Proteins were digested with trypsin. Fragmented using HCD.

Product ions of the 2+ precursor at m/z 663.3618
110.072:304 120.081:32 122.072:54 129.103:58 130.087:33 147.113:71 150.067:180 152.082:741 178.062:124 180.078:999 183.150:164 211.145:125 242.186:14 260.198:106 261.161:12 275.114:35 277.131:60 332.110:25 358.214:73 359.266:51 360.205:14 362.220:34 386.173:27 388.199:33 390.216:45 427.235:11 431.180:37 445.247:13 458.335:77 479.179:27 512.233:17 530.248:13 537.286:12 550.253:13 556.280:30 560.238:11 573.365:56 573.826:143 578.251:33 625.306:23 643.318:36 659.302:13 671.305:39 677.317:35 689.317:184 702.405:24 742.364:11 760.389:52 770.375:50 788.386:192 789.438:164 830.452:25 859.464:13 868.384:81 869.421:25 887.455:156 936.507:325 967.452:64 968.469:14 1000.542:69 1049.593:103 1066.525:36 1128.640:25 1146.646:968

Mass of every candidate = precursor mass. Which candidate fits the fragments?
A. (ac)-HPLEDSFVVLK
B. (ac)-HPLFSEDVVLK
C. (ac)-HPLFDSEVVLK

The answer is B, (ac)-HPLFSEDVVLK.

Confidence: 99%
Explained peaks: b1 180.08 | y10 1146.65 | a1 152.08 | y8 936.51 | imm H 110.07 | int PLFSED 689.32 | y7 789.44 | int PL-CO 183.15 | y10++ 573.83 | int PL 211.15 | y2 260.20 | y9 1049.59 | b7 868.38 | y4 458.34 | int PLF 358.21 | y1 147.11 | b8 967.45 | b2 277.13 | y1-H2O 129.10 | y5 573.37 | y3 359.27 | b3 390.22 | int SEDV 431.18 | b9 1066.53 | a3 362.22 | y1-NH3 130.09 | imm F 120.08 | int FSED 479.18 | int SED 332.11 | y10-H2O 1128.64 | y6 702.41 | y2-H2O 242.19 | int PLFS 445.25 | b4 537.29 | int LF 261.16